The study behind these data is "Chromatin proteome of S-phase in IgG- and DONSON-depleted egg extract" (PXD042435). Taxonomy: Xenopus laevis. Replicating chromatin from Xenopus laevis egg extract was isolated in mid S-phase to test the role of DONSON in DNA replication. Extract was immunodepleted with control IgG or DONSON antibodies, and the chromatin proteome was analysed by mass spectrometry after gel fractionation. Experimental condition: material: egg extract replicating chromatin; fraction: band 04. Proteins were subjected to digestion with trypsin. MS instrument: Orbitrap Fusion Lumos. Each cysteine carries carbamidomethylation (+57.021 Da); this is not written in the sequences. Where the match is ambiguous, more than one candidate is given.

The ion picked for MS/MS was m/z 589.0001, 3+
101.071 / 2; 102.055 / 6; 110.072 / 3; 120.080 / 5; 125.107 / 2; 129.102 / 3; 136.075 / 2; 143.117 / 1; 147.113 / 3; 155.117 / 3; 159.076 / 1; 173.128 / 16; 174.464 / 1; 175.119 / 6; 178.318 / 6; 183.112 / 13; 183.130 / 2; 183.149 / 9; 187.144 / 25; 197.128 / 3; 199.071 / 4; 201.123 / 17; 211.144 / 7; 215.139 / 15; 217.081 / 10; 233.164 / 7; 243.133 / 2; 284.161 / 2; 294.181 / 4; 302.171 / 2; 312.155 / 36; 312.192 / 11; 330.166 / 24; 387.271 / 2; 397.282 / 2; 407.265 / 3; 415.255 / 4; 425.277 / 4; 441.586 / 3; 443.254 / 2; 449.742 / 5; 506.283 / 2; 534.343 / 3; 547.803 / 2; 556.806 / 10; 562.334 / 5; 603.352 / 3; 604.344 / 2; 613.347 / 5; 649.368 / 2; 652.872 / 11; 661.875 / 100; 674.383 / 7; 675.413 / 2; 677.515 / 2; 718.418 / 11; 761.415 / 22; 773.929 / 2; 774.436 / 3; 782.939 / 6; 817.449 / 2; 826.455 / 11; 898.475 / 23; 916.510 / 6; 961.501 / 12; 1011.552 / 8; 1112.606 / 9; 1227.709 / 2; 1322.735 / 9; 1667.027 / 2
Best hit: LSEIPLTLHSASELVR - confident, 99%
PTMs: none
Precursor error: +0.2 ppm
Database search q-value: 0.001
Precursor neutral mass: 1763.978 Da
Stretches of unproven order: A11-E13, L14-V15
Fragment assignments:
175.12: y1
387.27: y3
674.38: y6
761.42: y7
898.48: y8
449.74: y8^2
1011.55: y9
506.28: y9^2
1112.61: y10
556.81: y10^2
613.35: y11^2
1322.74: y12
661.88: y12^2
718.42: y13^2
782.94: y14^2
826.46: y15^2
201.12: b2
330.17: b3
443.25: b4
547.80: y10-H2O^2
604.34: y11-H2O^2
652.87: y12-H2O^2
773.93: y14-H2O^2
817.45: y15-H2O^2
183.11: b2-H2O
312.16: b3-H2O
173.13: a2
415.26: a4
159.08: int. SA
183.15: int. IP-CO
187.14: int. LT-CO
197.13: int. LT-H2O
199.07: int. SE-H2O
211.14: int. IP
215.14: int. LT
217.08: int. SE
243.13: int. EI
294.18: int. PLT-H2O
312.19: int. PLT
425.28: int. IPLT
562.33: int. PLTLH
649.37: int. PLTLHS
102.06: imm E
110.07: imm H
774.44: y14-H2O^2 13C